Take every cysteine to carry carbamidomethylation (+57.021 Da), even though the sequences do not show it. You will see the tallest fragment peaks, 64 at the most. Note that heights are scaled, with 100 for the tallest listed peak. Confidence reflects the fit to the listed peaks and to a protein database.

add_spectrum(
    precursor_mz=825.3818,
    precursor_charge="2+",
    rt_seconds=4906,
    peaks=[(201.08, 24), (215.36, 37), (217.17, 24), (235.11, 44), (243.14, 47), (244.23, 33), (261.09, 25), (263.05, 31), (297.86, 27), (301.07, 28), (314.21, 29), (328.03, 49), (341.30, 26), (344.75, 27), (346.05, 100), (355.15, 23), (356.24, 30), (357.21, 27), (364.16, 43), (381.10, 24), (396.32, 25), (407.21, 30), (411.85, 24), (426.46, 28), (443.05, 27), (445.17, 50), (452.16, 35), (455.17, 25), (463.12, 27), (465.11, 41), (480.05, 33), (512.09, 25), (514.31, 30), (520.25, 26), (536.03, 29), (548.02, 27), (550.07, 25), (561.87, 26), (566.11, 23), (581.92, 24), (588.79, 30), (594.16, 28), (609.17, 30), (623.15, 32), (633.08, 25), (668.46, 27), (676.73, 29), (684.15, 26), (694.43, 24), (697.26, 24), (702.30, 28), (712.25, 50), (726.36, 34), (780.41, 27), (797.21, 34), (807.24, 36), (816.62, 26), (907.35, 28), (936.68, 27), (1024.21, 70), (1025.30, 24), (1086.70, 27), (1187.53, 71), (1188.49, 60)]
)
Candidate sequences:
  DFTVYGEEMIFGGGK (prob. 99%)
Modified residues: none
Chemical formula: C75H108N16O24S
Mass error: +2.9 ppm
Intensity explained: 32%
Bonds covered: 6 of 14
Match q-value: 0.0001
Protein match: Urease subunit alpha (ureC, P77837)
Protein positions: 34-48
Fragment annotation:
261.09	y3
465.11	y5
355.15	y7 2+
1187.53	y11
594.16	y11 2+
694.43	y13 2+
263.05	b2
364.16	b3
463.12	b4
243.14	y3-H2O
301.07	y4-NH3
346.05	b3-H2O
445.17	b4-H2O
235.11	a2
816.62	prec-H2O 2+
1188.49	y11 isotope

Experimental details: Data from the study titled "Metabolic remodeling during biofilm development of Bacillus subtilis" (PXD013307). Species sampled: Bacillus subtilis subsp. subtilis NCIB 3610 = ATCC 6051 = DSM 10. Recorded for this sample: strain: NCIB 3610; material: pellicle biofilm cells; time: 32 h. Protease for the digest: trypsin. Peptides were fragmented with HCD. The fragment scans are low resolution (about ±0.5 m/z).